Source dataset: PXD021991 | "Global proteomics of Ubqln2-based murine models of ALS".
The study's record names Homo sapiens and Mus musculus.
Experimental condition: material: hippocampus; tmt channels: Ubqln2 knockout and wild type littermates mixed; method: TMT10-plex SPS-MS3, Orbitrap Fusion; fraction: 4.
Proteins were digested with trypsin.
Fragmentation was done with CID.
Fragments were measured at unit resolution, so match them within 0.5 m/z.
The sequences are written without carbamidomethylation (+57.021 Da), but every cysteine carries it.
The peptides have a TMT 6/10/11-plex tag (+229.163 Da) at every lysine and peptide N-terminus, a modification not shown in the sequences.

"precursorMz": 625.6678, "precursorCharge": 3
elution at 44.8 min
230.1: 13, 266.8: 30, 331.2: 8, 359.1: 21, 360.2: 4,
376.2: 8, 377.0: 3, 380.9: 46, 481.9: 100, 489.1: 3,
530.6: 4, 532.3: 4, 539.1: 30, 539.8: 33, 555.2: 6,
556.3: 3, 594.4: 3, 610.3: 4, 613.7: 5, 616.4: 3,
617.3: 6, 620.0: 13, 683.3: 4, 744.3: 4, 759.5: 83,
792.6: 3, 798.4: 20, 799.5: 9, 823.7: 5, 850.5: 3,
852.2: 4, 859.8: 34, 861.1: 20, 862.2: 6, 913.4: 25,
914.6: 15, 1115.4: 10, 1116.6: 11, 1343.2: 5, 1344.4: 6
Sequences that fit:
- EPVQDDSDLDRK (secure, 99%)
Chemical formula: C73[13C]8H133N19[15N]2O29
Precursor mass error: +1.5 ppm
Matched intensity: 57%
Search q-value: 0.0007
Order not fixed by the main ion series: P2-V3, S7-D8, L9-D10
Assigned peaks:
266.8 → y2²⁺
331.2 → a1
359.1 → b1
360.2 → b1 M+1
376.2 → y1
380.9 → y4²⁺
481.9 → y6²⁺
532.3 → y2
539.1 → y7²⁺
555.2 → b3
620.0 → precursor-H2O³⁺
683.3 → b4
798.4 → b5
799.5 → b5 M+1
913.4 → b6
914.6 → b6 M+1
1115.4 → b8